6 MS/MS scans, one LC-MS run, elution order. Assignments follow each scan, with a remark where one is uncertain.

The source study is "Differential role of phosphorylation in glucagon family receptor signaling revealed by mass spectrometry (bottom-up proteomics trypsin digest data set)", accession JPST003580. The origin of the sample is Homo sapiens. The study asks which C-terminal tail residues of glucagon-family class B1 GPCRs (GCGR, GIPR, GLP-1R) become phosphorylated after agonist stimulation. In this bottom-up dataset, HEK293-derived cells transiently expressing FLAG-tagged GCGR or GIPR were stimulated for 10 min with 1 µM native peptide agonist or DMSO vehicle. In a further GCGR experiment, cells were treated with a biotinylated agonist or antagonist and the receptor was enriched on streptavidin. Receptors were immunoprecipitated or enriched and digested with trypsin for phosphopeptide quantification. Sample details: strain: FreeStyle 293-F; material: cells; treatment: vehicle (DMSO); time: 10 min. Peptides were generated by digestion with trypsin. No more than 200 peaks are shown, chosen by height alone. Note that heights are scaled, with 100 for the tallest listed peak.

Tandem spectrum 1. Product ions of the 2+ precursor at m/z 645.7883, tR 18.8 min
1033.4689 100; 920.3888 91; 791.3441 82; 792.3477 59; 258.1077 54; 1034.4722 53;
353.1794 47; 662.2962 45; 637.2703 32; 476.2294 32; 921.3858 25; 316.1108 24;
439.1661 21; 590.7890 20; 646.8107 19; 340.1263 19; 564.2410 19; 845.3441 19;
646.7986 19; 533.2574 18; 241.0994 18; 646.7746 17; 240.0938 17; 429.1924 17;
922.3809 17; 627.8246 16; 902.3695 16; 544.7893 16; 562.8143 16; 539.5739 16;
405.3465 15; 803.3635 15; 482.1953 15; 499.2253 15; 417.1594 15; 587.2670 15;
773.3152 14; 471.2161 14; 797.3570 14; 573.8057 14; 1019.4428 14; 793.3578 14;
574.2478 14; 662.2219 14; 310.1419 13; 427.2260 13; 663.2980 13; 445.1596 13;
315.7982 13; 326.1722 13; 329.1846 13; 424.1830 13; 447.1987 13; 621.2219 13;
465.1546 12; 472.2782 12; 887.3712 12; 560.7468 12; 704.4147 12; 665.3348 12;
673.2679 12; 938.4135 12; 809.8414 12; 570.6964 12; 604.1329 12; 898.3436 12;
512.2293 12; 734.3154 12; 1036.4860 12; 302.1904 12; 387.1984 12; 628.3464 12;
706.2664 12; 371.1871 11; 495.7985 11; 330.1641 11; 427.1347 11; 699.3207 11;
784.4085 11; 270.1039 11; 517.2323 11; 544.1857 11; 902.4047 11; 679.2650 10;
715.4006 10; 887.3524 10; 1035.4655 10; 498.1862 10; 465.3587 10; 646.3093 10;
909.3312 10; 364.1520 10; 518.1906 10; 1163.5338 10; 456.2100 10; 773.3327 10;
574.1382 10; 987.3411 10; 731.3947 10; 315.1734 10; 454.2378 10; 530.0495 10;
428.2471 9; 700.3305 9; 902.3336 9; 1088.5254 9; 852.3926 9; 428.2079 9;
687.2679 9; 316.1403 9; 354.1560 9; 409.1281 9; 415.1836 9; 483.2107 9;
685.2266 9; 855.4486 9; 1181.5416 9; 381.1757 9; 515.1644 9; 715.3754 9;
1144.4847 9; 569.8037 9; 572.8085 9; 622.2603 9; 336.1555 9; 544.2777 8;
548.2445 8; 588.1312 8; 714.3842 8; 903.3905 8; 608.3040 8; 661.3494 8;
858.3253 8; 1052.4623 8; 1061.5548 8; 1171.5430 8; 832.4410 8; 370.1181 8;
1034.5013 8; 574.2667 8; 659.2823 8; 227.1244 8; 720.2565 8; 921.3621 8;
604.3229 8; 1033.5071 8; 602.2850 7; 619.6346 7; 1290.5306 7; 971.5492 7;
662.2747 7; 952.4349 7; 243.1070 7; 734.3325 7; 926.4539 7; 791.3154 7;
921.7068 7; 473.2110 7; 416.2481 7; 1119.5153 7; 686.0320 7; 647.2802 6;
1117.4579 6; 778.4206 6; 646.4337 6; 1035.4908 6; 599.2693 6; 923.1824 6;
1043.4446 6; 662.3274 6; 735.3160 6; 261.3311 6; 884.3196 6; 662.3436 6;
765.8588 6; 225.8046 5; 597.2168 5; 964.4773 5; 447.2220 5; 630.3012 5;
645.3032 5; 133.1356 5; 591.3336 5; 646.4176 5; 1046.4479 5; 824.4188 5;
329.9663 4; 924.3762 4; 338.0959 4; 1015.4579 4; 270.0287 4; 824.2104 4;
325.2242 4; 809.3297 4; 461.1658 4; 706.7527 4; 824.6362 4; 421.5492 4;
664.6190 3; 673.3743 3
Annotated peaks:
b2-H2O 240.0938
b2 258.1077
y3-H2O 329.1846
y3-NH3 330.1641
b3-H2O 353.1794
b3 371.1871
EEE[Carbamidomethyl] internal 445.1596
b4-NH3 483.2107
y8²⁺ 517.2323
y4 533.2574
p-NH3²⁺ 637.2703
y5 662.2962
y5 M+1 663.2980
y6-H2O 773.3327
y6 791.3441
y6 M+1 792.3477
y6 M+2 793.3578
y7-H2O 902.3695
y7 920.3888
y7 M+1 921.3858
y7 M+2 922.3809
y8-H2O 1015.4579
y8 1033.4689
y8 M+1 1034.4722
b9 1144.4847
Best match: EQLEEEE[Carbamidomethyl]EAK
How sure: uncertain
Close rivals: EQLEEE[Carbamidomethyl]EEAK (outside chance); EQLEEEEE[Carbamidomethyl]AK (outside chance)
These differ only in where the modification sits.
Neutral mass: 1289.562 Da

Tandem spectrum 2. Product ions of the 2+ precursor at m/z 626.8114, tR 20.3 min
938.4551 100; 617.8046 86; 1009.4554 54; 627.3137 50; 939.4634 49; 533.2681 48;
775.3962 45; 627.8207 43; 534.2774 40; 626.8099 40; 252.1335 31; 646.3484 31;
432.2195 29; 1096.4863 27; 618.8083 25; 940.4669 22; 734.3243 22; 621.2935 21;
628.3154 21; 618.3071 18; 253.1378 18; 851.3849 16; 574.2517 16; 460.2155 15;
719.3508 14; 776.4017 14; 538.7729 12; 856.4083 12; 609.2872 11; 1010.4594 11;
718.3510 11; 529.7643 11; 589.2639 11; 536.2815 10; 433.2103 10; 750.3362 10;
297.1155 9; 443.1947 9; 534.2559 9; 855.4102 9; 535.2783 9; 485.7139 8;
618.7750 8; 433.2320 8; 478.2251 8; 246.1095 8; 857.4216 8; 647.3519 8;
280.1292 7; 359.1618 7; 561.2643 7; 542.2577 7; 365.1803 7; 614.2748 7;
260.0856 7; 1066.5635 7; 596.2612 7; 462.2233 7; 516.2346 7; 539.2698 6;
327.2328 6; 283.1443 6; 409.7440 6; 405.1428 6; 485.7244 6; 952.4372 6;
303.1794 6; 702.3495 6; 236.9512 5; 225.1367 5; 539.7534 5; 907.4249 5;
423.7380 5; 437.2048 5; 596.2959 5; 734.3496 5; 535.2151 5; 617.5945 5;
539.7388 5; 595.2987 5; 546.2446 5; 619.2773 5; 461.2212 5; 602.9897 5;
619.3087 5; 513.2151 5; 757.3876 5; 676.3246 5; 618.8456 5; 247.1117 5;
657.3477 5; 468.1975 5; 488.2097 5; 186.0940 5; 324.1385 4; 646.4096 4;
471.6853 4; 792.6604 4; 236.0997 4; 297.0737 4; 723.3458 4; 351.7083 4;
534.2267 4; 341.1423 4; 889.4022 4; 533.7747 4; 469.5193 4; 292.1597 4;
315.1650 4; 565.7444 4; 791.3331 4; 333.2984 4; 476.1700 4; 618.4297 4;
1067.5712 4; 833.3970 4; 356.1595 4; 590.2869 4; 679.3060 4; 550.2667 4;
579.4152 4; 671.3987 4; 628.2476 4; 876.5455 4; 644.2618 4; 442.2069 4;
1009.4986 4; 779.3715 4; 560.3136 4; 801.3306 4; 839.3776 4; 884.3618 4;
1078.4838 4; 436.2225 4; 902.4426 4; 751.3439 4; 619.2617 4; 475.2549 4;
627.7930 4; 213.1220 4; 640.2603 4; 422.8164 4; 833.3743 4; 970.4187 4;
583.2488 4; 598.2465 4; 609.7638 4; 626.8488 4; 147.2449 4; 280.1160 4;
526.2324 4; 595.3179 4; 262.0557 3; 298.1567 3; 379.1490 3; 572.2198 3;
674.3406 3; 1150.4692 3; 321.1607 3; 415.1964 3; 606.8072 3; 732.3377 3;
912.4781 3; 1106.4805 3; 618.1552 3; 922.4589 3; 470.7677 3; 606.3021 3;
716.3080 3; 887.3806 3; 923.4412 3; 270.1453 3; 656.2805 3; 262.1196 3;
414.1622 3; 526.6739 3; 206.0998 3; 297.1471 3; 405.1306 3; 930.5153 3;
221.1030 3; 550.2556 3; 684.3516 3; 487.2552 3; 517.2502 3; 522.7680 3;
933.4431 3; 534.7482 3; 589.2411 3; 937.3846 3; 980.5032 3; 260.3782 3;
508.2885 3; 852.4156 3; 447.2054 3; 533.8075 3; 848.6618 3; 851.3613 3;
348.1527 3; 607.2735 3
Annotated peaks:
y2 303.1794
b2 315.1650
y3-NH3 415.1964
y3 432.2195
b3-H2O 460.2155
b3-H2O M+1 461.2212
b3 478.2251
y4-NH3 516.2346
y4 533.2681
b8²⁺ 539.7534
b4-H2O 589.2639
b4 607.2735
p-H2O²⁺ 617.8046
p-H2O²⁺ M+1 618.3071
p-H2O²⁺ M+2 618.8083
p²⁺ 626.8099
p²⁺ M+1 627.3137
p²⁺ M+2 627.8207
y5 646.3484
y5 M+1 647.3519
b5-H2O 702.3495
y6-H2O 757.3876
y6 775.3962
y6 M+1 776.4017
y7 938.4551
y7 M+1 939.4634
y7 M+2 940.4669
y8 1066.5635
y8 M+1 1067.5712
b8 1078.4838
Best match: [Carbamidomethyl]-EKYEITEQR
How sure: uncertain
Close rivals: E[Carbamidomethyl]KYEITEQR (outside chance); EK[Carbamidomethyl]YEITEQR (outside chance)
These differ only in where the modification sits.
Neutral mass: 1251.608 Da

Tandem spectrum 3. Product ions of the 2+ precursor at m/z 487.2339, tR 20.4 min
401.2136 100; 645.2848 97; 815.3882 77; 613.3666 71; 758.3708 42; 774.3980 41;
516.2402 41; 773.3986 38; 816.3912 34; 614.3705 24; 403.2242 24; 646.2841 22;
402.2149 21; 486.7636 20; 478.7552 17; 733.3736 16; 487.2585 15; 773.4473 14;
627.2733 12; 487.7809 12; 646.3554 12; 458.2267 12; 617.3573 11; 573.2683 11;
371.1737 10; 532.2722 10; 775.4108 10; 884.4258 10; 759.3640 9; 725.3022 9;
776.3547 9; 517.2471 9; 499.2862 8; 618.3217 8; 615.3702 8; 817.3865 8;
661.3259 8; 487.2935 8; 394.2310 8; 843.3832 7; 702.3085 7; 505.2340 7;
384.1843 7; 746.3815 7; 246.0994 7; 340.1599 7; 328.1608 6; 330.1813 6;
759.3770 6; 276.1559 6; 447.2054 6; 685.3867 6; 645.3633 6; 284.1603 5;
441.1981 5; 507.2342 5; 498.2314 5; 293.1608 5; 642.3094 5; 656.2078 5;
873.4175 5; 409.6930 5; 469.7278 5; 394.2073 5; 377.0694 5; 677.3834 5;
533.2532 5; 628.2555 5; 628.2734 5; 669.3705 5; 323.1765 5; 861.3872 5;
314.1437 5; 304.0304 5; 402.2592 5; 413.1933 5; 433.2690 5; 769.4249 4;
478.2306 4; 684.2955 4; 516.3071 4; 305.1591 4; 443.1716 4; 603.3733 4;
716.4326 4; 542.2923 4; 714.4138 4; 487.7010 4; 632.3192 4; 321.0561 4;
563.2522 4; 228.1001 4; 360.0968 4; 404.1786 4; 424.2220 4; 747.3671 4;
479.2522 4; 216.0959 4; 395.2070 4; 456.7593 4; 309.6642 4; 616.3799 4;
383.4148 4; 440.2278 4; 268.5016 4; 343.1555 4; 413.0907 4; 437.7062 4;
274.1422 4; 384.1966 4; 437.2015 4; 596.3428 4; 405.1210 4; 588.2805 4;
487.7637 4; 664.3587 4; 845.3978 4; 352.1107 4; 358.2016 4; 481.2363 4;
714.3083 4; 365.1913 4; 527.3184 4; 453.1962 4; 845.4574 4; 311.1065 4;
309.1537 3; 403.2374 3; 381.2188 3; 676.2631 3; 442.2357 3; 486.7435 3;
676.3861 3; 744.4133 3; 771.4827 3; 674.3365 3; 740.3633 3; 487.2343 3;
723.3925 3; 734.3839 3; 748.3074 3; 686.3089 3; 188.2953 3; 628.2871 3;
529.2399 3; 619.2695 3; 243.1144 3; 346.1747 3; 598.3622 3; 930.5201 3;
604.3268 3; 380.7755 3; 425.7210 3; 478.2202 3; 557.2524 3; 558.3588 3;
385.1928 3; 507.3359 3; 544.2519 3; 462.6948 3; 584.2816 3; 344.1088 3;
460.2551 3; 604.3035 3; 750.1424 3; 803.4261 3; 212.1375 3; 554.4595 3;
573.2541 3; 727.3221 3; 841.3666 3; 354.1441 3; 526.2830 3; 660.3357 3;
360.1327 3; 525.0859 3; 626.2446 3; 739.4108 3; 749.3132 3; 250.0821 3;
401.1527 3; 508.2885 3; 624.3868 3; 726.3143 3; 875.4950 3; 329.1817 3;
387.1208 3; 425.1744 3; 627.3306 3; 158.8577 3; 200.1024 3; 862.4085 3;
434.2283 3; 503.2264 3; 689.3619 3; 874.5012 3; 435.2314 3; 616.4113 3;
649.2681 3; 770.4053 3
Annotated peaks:
b2 216.0959
y5-H2O²⁺ 314.1437
b3 329.1817
y6-NH3²⁺ 371.1737
y3-NH3 384.1843
y3 401.2136
y3 M+1 402.2149
b4 458.2267
p-H2O²⁺ 478.2306
p²⁺ 487.2343
y4-H2O 498.2314
y4 516.2402
y4 M+1 517.2471
b5 573.2541
y5-H2O 627.2733
y5-NH3 628.2555
y5-H2O M+1 628.2734
y5 645.2848
y5 M+1 646.2841
y6-H2O 740.3633
y6 758.3708
y6 M+1 759.3770
y7 815.3882
y7 M+1 816.3912
Best match: [Carbamidomethyl]-TGLEDPER
How sure: probable
Intensity explained: 34%
Neutral mass: 972.453 Da

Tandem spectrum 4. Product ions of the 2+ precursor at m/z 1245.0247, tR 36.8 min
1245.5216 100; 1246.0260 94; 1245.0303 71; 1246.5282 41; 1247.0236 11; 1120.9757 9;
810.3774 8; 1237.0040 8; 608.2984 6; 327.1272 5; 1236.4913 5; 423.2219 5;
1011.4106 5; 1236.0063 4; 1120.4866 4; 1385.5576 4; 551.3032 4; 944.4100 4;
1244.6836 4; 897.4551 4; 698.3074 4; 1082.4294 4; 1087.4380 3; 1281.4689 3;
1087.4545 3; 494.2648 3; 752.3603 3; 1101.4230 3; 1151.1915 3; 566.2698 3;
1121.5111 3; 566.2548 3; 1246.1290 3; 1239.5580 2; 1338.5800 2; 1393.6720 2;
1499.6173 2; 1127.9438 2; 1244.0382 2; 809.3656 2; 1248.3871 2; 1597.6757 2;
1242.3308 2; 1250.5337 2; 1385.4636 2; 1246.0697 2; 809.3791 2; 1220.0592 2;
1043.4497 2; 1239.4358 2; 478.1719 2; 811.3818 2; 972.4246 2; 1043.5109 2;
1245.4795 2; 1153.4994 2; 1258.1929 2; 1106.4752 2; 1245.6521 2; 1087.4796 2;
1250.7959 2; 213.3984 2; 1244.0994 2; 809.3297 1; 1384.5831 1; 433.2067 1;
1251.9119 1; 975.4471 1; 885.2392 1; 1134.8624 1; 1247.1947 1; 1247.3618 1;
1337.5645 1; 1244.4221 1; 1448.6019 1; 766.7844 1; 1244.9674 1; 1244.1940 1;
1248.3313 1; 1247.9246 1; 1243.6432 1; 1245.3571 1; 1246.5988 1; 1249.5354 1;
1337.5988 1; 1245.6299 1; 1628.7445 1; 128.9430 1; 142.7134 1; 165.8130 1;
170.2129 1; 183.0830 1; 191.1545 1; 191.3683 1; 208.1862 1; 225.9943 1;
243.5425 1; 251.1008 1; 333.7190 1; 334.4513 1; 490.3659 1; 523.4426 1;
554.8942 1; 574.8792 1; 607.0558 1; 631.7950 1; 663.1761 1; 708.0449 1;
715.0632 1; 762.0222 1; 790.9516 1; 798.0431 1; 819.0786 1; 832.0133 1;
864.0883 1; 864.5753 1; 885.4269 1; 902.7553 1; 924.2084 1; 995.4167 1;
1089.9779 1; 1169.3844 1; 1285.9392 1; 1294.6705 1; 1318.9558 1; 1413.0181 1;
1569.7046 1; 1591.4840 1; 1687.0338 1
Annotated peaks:
b2 251.1008
b4-H2O 433.2067
y4 494.2648
b5 566.2548
y6 608.2984
y8 752.3603
b7 809.3297
y9 809.3791
y10 972.4246
y19-NH3²⁺ 1011.4106
y11 1087.4796
p-H2O²⁺ 1236.0063
p-NH3²⁺ 1236.4913
p²⁺ 1245.0303
p²⁺ M+1 1245.5216
p²⁺ M+2 1246.0260
p²⁺ M+3 1246.5282
y12 1250.5337
y13 1337.5645
b12-H2O 1384.5831
b12-NH3 1385.5576
y14-NH3 1448.6019
b13-H2O 1499.6173
Best match: SYSIDDQSQQSYDYGGSGGPYSK
How sure: secure
Intensity explained: 67%
Neutral mass: 2488.035 Da

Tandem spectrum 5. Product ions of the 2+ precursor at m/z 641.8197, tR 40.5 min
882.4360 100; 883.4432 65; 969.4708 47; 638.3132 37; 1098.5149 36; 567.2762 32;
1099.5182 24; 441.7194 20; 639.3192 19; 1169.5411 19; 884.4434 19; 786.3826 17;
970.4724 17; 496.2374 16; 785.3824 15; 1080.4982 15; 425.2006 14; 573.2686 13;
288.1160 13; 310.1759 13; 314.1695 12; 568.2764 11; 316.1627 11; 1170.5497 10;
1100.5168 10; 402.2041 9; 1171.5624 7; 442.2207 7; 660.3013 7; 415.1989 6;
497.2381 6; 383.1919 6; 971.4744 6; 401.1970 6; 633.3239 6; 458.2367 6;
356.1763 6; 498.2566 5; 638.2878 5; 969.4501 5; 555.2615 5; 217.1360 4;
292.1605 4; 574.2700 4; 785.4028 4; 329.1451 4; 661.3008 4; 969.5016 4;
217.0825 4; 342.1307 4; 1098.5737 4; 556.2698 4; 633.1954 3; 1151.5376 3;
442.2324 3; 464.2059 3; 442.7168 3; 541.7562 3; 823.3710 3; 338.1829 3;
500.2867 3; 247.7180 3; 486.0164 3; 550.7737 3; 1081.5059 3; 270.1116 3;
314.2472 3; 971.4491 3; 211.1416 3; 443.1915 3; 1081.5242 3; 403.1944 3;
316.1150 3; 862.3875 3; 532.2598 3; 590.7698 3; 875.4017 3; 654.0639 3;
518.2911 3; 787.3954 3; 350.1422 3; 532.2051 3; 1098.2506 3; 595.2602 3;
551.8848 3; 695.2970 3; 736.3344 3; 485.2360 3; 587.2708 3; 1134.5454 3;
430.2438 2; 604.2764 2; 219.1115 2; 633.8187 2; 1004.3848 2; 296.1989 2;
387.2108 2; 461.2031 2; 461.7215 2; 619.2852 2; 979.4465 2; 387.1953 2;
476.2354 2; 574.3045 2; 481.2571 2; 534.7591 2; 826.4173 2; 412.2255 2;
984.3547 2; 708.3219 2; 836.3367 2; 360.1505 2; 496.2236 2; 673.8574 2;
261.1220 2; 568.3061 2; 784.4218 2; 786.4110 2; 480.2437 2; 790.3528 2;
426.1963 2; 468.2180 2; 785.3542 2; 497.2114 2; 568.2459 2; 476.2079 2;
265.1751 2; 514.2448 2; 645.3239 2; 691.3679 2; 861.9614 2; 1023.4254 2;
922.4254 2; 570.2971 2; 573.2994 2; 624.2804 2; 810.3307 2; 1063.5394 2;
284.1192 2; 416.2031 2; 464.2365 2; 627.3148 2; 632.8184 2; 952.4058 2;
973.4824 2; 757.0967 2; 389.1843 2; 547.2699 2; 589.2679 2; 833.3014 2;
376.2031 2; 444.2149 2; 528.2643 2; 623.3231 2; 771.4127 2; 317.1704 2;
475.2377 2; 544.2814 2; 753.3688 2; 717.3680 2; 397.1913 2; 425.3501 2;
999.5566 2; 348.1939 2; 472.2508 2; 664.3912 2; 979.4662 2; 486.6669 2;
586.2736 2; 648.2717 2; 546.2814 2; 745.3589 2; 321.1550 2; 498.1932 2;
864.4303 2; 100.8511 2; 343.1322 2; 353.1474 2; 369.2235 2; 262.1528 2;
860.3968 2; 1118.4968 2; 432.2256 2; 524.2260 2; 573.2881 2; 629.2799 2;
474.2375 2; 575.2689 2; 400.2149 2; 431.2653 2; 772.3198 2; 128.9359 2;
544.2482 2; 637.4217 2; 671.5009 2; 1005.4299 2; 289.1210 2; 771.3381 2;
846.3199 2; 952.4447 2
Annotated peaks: no assignments
Best match: not identified
Neutral mass: 1281.625 Da

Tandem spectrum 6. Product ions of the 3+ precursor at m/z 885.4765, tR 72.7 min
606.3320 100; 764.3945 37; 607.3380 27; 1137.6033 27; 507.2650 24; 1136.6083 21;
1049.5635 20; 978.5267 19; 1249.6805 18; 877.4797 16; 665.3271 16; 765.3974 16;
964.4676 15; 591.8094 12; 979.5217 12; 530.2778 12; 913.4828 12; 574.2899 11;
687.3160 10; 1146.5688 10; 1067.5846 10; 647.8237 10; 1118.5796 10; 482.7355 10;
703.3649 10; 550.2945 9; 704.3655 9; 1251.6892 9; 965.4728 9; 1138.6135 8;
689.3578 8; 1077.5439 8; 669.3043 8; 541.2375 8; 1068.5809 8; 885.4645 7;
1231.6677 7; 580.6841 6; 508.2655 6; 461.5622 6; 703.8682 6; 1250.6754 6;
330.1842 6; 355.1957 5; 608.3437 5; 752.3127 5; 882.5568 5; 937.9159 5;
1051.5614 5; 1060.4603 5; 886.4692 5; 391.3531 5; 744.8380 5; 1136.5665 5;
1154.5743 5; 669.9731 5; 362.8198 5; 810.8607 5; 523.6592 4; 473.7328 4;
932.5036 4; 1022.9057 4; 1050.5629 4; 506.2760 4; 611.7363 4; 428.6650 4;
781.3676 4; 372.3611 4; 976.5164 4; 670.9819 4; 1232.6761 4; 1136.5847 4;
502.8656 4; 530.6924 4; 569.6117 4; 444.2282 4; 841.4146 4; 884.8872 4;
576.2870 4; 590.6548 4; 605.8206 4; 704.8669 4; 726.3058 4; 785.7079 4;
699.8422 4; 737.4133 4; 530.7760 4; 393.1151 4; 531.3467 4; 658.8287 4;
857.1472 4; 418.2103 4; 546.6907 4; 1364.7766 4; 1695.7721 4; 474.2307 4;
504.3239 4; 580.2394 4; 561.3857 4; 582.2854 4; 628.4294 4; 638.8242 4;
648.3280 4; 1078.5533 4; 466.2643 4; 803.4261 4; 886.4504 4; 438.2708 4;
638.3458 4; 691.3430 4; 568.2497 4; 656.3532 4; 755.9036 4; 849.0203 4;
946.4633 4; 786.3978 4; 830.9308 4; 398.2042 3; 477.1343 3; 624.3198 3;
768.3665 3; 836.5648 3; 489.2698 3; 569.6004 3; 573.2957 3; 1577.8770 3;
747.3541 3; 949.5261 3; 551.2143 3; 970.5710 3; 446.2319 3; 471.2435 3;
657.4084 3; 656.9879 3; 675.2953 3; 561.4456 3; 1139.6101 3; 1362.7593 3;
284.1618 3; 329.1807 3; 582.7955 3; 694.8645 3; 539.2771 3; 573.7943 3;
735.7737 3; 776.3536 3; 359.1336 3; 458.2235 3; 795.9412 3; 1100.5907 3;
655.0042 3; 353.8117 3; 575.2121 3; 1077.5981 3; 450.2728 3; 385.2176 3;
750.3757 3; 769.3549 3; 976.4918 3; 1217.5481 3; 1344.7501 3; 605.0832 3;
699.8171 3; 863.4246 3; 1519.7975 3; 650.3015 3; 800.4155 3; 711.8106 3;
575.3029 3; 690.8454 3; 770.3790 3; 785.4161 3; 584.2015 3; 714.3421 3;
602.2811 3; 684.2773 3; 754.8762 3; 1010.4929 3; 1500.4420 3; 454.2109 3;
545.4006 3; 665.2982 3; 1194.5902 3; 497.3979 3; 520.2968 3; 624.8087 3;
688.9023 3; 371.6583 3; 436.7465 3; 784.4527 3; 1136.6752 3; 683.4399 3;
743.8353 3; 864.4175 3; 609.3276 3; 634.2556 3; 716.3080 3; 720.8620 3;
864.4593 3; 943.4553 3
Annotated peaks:
ISQ internal 329.1807
b8-H2O²⁺ 473.7328
b8-H2O²⁺ M+1 474.2307
b8²⁺ 482.7355
b4 507.2650
b4 M+1 508.2655
b9-H2O²⁺ 530.2778
b9-H2O²⁺ M+1 530.7760
b9²⁺ 539.2771
y4 550.2945
b10-NH3²⁺ 574.2899
b10²⁺ 582.7955
b5 606.3320
b5 M+1 607.3380
b5 M+2 608.3437
y5 665.3271
PC[Carbamidomethyl]TISQ internal 687.3160
b12-NH3²⁺ 694.8645
b12²⁺ 703.3649
b12²⁺ M+1 703.8682
b12²⁺ M+2 704.3655
b12²⁺ M+3 704.8669
y13-NH3²⁺ 737.4133
y6 764.3945
y6 M+1 765.3974
b14²⁺ 803.4261
b7 863.4246
y7 877.4797
b8-H2O 946.4633
b8 964.4676
b8 M+1 965.4728
y17²⁺ 976.5164
y8 978.5267
y8 M+1 979.5217
y9 1049.5635
y9 M+1 1050.5629
y9 M+2 1051.5614
b9 1077.5439
b9 M+1 1078.5533
y10-H2O 1118.5796
y10 1136.5847
b10-H2O 1146.5688
y11-H2O 1231.6677
y11-H2O M+1 1232.6761
y11 1249.6805
y11 M+1 1250.6754
y11 M+2 1251.6892
y12-H2O 1344.7501
y12 1362.7593
y14 1577.8770
Best match: [Carbamidomethyl]-AQHIVPC[Carbamidomethyl]TISQLLSATLVDEVFR
How sure: favoured
Close rivals: AQH[Carbamidomethyl]IVPC[Carbamidomethyl]TISQLLSATLVDEVFR (outside chance)
These differ only in where the modification sits.
Neutral mass: 2653.408 Da